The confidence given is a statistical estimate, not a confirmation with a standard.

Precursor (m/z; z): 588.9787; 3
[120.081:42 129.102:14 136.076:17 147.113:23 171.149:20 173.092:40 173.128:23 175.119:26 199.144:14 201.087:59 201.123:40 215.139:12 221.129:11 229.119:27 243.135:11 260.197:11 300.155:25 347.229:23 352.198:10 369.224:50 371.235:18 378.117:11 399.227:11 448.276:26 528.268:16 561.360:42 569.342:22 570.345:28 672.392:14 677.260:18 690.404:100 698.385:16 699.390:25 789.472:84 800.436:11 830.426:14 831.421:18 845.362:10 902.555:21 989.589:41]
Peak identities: 147.113: y1; 260.197: y2; 347.229: y3; 448.276: y4; 561.360: y5; 690.404: y6; 789.472: y7; 902.555: y8; 989.589: y9; 201.087: b2; 300.155: b3; 399.227: b4; 528.268: b5; 677.260: b6; 129.102: y1-H2O; 672.392: y6-H2O; 173.092: a2; 171.149: internal-VV-CO; 173.128: internal-SL-CO; 199.144: internal-VV; 201.123: internal-SL; 215.139: internal-LT; 229.119: internal-EV; 243.135: internal-EL; 378.117: internal-VEC(mmts)
Possible peptides:
1. AEVVEC(mmts)VSLVELTSLK (confidence 99%)
Modified residues: methylthio (MMTS) blocking on C6
Precursor error: +5.3 ppm
Explained intensity: 70%
Residues the ladder does not order: A1-E2

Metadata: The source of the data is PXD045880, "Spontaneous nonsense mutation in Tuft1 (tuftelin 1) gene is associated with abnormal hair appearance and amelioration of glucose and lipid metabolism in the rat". Origin (species): Rattus norvegicus. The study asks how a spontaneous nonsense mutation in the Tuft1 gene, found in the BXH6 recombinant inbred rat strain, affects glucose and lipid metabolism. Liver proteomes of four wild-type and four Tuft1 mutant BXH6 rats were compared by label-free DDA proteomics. The sample: strain: BXH6 recombinant inbred; material: liver; genotype: Tuft1 nonsense mutant. Digestion: trypsin. MS2 spectra: HCD, acquired on Orbitrap Exploris 480.